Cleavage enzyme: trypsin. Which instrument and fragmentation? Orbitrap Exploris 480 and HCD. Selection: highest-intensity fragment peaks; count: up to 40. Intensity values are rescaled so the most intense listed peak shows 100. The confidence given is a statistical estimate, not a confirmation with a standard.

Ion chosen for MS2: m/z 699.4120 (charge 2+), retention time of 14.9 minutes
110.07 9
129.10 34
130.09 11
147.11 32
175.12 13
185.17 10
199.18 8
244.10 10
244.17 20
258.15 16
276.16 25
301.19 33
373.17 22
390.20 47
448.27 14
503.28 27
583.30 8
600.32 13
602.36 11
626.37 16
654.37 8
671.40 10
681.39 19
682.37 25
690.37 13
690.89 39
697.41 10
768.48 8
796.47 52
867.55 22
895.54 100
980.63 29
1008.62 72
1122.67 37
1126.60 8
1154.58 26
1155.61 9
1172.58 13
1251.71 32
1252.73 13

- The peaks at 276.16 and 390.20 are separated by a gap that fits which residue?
  The peaks are 114.04 apart, matching asparagine (N) with residue mass 114.04.

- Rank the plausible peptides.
  - LVARGEAVVINEK, secure, 99%

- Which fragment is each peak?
  m/z 147.11: y1
m/z 276.16: y2
m/z 390.20: y3
m/z 503.28: y4
m/z 626.37: b6
m/z 796.47: b8
m/z 895.54: b9
m/z 448.27: b9^2
m/z 1008.62: b10
m/z 1122.67: b11
m/z 1251.71: b12
m/z 129.10: y1-18
m/z 130.09: y1-17
m/z 258.15: y2-18
m/z 373.17: y3-17
m/z 185.17: a2
m/z 867.55: a9
m/z 980.63: a10

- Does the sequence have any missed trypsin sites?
  Missed sites: 1, after R4.

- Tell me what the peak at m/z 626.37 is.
  m/z 626.37 = b6; the first 6 residues (LVARGE), charge 1+.